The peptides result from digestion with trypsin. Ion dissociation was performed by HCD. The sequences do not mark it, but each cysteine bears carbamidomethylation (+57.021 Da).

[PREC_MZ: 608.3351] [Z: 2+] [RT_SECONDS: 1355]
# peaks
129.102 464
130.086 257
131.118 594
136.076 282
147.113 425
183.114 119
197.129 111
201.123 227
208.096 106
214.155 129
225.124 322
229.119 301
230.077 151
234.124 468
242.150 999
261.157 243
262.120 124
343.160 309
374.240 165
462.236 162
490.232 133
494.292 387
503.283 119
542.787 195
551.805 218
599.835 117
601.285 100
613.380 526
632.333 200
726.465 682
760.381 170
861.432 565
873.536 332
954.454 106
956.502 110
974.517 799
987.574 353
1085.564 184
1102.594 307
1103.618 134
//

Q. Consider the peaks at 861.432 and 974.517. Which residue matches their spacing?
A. Taking the difference yields 113.085, in agreement with leucine or isoleucine (L/I), residue mass 113.084.

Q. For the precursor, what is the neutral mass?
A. With 1.00728 as the proton mass, (m/z − 1.00728) × 2 = 1214.656 Da.

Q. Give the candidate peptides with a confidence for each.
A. {"LQITQEELNK": "near certain"}

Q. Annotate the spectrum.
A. 129.102 is y1-H2O+ | 130.086 is y1-NH3+ | 147.113 is y1+ | 214.155 is a2+ | 225.124 is b2-NH3+ | 242.150 is b2+ | 261.157 is y2+ | 374.240 is y3+ | 503.283 is y4+ | 542.787 is y9-H2O++ | 760.381 is y6+ | 861.432 is y7+ | 956.502 is y8-H2O+ | 974.517 is y8+
Looks chimeric with: LDNFINRPVK (2+), giving 229.119 is b2+ | 343.160 is b3+ | 490.232 is b4+ | 613.380 is y5+ | 726.465 is y6+ | 873.536 is y7+ | 987.574 is y8+